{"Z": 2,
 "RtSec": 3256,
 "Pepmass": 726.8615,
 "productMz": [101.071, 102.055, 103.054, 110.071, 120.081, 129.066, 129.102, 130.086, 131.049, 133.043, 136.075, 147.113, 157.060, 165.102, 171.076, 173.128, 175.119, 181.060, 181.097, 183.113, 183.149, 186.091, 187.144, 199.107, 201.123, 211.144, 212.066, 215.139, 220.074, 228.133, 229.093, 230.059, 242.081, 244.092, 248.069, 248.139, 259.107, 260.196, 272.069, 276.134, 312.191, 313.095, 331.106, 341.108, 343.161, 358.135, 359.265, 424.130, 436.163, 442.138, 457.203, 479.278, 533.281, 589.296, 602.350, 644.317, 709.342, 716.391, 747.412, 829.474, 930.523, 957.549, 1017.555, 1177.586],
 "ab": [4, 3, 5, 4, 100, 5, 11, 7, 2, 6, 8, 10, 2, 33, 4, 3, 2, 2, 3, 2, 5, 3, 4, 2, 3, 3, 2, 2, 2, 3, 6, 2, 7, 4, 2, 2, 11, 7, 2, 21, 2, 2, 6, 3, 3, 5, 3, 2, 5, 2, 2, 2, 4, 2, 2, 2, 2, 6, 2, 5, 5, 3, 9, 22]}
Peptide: FQC(cam)STLNNEVLK [99%]
PTMs: carbamidomethylation on C3; Chemical formula: C62H101N17O21S; Error: +0.4 ppm; Bond coverage: 9 of 11; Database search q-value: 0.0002; Species: Brugia malayi; Residues whose order the peaks leave open: F1-Q2, N8-E9
Explained peaks:
101.071,imm(Q)
102.055,imm(E)
120.081,imm(F)
129.102,y1-18
130.086,y1-17
133.043,imm(C(cam))
147.113,y1
187.144,internal TL-28
215.139,internal TL
220.074,internal C(cam)S-28
228.133,internal LN
229.093,internal NN
230.059,internal C(cam)S-18
244.092,internal NE
248.069,internal C(cam)S
248.139,a2
259.107,b2-17
260.196,y2
276.134,b2
343.161,internal NEV
358.135,internal NNE
359.265,y3
436.163,b3
457.203,internal NNEV
589.296,y10^2+
602.350,y5
644.317,y11-18^2+
716.391,y6
829.474,y7
930.523,y8
1017.555,y9
1177.586,y10

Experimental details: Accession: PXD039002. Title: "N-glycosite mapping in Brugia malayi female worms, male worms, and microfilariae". The specimen is from Brugia malayi. Sample details: material: microfilariae; time: microfilariae; treatment: PNGase F deglycosylation in 18O water; extract: total tryptic peptides (no enrichment). The digestion used trypsin. The peptide ions were fragmented by HCD; the mass spectrometer was Q Exactive.